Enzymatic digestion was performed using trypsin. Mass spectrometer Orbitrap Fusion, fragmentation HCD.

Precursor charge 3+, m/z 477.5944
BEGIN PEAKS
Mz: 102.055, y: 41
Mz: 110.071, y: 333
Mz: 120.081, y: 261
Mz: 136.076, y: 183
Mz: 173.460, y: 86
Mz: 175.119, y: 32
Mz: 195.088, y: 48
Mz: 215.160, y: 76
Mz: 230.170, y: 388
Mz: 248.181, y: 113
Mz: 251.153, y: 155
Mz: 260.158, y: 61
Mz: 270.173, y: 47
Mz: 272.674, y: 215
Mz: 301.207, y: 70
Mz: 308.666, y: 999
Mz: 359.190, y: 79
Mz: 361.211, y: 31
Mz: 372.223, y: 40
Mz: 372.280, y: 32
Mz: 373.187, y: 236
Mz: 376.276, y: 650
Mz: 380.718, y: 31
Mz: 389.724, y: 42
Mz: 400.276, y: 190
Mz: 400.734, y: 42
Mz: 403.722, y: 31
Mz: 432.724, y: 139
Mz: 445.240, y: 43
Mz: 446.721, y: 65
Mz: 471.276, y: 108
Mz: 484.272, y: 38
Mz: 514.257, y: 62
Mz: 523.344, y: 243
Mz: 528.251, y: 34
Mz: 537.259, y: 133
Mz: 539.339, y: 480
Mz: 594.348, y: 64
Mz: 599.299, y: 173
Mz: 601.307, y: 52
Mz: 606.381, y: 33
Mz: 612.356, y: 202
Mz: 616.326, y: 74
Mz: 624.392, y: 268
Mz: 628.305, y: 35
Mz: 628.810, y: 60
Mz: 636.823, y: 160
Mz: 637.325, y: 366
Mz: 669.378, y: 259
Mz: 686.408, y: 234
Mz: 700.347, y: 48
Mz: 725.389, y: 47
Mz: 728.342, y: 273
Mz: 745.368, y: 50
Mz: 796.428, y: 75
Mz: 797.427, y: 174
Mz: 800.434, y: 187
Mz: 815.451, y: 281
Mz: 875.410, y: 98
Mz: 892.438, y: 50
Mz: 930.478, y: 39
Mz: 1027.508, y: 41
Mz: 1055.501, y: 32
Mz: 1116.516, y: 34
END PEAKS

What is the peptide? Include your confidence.
(tmt)-RDDEFYK(tmt) - near certain, 99%

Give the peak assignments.
Imm-E 102.055, Imm-F 120.081, Imm-Y 136.076, cleaved tag 230.170, b2++ 251.153, y2++ 270.173, b3++ 308.666, b4++ 373.187, y1 376.276, b5++ 446.721, b2-NH3 484.272, b6++ 528.251, y2 539.339, b3-NH3 599.299, b3 616.326, y3-NH3 669.378, y3 686.408, b4-NH3 728.342, b4 745.368, y4 815.451, b5-NH3 875.410, b5 892.438, y5 930.478, a6 1027.508, b6 1055.501

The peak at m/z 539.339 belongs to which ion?
You are looking at y2 at m/z 539.339, which corresponds to the last 2 residues (YK), charge 1+.

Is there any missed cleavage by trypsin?
1 missed: after R1.

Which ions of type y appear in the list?
y1, y2, y3, y4 and y5.